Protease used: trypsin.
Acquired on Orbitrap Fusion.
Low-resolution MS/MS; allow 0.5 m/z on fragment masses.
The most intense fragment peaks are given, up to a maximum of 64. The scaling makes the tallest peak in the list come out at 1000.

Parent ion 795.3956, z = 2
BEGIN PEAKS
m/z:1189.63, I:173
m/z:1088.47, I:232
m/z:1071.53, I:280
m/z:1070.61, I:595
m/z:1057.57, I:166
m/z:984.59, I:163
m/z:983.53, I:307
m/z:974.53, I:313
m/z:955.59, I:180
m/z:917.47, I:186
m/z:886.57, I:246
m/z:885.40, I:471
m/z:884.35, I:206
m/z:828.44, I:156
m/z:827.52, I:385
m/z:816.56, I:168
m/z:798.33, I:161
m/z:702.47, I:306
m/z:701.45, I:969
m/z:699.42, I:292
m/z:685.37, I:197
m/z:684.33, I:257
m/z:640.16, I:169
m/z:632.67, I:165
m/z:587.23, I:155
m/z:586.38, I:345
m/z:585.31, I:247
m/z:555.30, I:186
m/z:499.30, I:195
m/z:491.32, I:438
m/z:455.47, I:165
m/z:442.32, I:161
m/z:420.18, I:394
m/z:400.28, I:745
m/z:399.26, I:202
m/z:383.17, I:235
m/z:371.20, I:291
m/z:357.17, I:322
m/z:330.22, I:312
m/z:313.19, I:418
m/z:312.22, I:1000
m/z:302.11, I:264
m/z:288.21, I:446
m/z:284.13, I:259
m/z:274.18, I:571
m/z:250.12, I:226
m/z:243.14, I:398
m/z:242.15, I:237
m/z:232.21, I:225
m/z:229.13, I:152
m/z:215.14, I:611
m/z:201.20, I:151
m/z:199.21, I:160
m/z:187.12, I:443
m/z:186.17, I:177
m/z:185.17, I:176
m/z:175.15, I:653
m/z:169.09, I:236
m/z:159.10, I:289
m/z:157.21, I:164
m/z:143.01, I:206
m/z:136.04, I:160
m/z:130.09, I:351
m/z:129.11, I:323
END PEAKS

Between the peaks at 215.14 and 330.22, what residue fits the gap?
The spacing of 115.08 matches aspartate (D), whose residue mass is 115.03.

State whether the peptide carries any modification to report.
Yes. Mods: carbamidomethylation on C13.

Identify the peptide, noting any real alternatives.
#1 ITDATNGTDPLAC[Carbamidomethyl]IK	99%

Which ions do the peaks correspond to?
[(420.18, "y3"), (491.32, "y4"), (701.45, "y6"), (816.56, "y7"), (917.47, "y8"), (974.53, "y9"), (1088.47, "y10"), (1189.63, "y11"), (215.14, "b2"), (330.22, "b3"), (129.11, "y1-H2O"), (242.15, "y2-H2O"), (586.38, "y5-H2O"), (684.33, "y6-NH3"), (312.22, "b3-H2O"), (383.17, "b4-H2O"), (187.12, "a2"), (587.23, "y5-H2O iso1"), (702.47, "y6 iso1")]